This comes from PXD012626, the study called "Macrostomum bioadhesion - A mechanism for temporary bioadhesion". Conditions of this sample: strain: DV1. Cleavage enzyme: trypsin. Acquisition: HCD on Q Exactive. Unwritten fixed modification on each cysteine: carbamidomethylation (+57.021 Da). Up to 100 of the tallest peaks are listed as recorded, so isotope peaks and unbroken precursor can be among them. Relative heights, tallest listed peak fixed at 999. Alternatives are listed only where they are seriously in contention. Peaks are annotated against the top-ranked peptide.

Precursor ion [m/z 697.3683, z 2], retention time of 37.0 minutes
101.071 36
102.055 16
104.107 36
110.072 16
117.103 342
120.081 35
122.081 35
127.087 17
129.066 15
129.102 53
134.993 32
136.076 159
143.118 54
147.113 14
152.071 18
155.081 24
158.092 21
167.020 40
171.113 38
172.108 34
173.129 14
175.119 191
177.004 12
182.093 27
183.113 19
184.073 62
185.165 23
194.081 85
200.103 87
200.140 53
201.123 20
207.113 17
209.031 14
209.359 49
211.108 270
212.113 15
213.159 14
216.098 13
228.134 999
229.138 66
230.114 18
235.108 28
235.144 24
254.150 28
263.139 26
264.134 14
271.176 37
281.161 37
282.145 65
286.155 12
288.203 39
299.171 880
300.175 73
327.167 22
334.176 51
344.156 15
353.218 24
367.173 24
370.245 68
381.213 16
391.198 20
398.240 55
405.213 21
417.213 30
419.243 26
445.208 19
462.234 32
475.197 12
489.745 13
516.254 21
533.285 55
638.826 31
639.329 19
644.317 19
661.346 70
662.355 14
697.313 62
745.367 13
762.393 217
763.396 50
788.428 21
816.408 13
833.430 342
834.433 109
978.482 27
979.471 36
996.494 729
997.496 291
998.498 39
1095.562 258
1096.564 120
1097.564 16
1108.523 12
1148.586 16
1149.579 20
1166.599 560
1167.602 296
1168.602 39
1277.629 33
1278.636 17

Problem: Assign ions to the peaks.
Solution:
175.119 → y1
288.203 → y2
419.243 → y3
533.285 → y4
661.346 → y5
762.393 → y6
833.430 → y7
996.494 → y8
1095.562 → y9
1166.599 → y10
228.134 → b2
299.171 → b3
398.240 → b4
158.092 → y1-NH3
644.317 → y5-NH3
745.367 → y6-NH3
816.408 → y7-NH3
978.482 → y8-H2O
979.471 → y8-NH3
489.745 → y8-H2O(2+)
1148.586 → y10-H2O
1149.579 → y10-NH3
1277.629 → y11-NH3
638.826 → y11-H2O(2+)
211.108 → b2-NH3
281.161 → b3-H2O
282.145 → b3-NH3
381.213 → b4-NH3
200.140 → a2
271.176 → a3
370.245 → a4
143.118 → int(AV-CO)
171.113 → int(AV)
172.108 → int(QA-CO)
200.103 → int(QA)
207.113 → int(YA-CO)
230.114 → int(TQ)
235.108 → int(YA)
235.144 → int(VY-CO)
263.139 → int(VY)
334.176 → int(AVY)
344.156 → int(TQN)
405.213 → int(AVYA)
462.234 → int(QAVY)
475.197 → int(TQNM)
101.071 → imm. Q
136.076 → imm. Y
212.113 → b2-NH3 iso1
229.138 → b2 iso1
300.175 → b3 iso1
639.329 → y11-H2O(2+) iso1
662.355 → y5 iso1
763.396 → y6 iso1
834.433 → y7 iso1
997.496 → y8 iso1
998.498 → y8 iso2
1096.564 → y9 iso1
1097.564 → y9 iso2
1167.602 → y10 iso1
1168.602 → y10 iso2
1278.636 → y11-NH3 iso1

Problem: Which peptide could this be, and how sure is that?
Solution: {"VQAVYATQNMLR": "secure"}

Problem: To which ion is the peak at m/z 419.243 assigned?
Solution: m/z 419.243: y3, the last 3 residues (MLR), charge 1+.

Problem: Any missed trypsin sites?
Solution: No.

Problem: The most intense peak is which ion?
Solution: The ion at m/z 228.134 is b2, corresponding to the first 2 residues (VQ), charge 1+.

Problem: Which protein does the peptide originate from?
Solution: VWFD domain-containing protein (A0A1I8H5S9), residues 965 to 976; the same sequence is also encoded elsewhere (other genes: 5).